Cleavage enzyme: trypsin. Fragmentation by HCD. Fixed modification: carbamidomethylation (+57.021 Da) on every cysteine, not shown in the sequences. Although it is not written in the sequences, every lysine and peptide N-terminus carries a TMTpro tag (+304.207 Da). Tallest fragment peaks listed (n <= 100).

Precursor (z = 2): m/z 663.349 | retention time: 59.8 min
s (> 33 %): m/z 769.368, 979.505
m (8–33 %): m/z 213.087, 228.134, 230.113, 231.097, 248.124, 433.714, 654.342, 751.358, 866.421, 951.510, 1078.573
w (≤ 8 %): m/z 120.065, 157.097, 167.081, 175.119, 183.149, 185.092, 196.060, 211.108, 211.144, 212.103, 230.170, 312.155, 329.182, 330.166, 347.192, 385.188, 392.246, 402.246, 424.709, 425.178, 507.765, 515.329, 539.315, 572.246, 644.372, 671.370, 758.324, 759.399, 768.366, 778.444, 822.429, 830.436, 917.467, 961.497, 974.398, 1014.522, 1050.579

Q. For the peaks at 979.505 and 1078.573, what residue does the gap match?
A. Subtraction gives 99.068, which matches the residue mass of valine (V) (99.068).

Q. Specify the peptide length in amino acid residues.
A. Residues: 9.

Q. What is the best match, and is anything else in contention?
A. SFDDPIVQT (confident, 99%)

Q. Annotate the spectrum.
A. 120.065 y1 +T, 248.124 y2 +Q, 347.192 y3 +V, 392.246 b1 +S, 539.315 b2 +F, 654.342 b3 +D, 769.368 b4 +D, 866.421 b5 +P, 979.505 b6 +I, 1078.573 b7 +V, 230.113 y2-18, 231.097 y2-17, 329.182 y3-18, 330.166 y3-17, 751.358 b4-18, 961.497 b6-18, 951.510 a6, 1050.579 a7, 183.149 internal PI-28, 185.092 internal DP-28, 211.144 internal PI, 213.087 internal DP, 228.134 internal VQ

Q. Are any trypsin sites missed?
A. Missed cleavages: none.